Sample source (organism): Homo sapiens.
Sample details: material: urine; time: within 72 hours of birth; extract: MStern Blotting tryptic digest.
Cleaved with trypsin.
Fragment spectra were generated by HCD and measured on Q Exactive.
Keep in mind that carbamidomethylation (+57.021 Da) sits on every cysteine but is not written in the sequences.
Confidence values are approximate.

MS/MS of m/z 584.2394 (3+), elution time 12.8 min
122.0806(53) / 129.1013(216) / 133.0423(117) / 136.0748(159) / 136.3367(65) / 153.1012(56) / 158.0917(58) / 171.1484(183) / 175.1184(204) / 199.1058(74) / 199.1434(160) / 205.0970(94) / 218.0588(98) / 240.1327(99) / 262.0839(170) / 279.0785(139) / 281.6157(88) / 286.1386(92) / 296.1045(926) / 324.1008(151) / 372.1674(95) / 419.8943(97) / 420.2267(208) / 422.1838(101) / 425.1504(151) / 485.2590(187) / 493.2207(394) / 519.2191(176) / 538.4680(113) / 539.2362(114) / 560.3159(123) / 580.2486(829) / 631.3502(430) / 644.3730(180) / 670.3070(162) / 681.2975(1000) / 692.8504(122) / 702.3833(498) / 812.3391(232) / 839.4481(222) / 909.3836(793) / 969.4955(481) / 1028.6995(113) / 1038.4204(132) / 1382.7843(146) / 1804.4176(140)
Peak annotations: y1 +R 175.1184, y3 +SC 422.1838, y4 +A 493.2207, y5 +S 580.2486, y6 +T 681.2975, y7 +M 812.3391, y8 +P 909.3836, y9 +E 1038.4204, b2 +CY 324.1008, b3 +T 425.1504, y1-NH3 158.0917, a1 133.0423, a2 296.1045, int. TC 262.0839, int. TCKE 519.2191, Imm-Y 136.0748
Best match: CYTCKEPMTSASCR
Posterior probability: 0.99
Could also be: nothing close
Chemical formula: C68H111N21O25S4
Calculated mass: 1749.6943 Da
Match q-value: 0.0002
Protein: Secreted Ly-6/uPAR-related protein 1 (SLURP1, P55000)
Species: Homo sapiens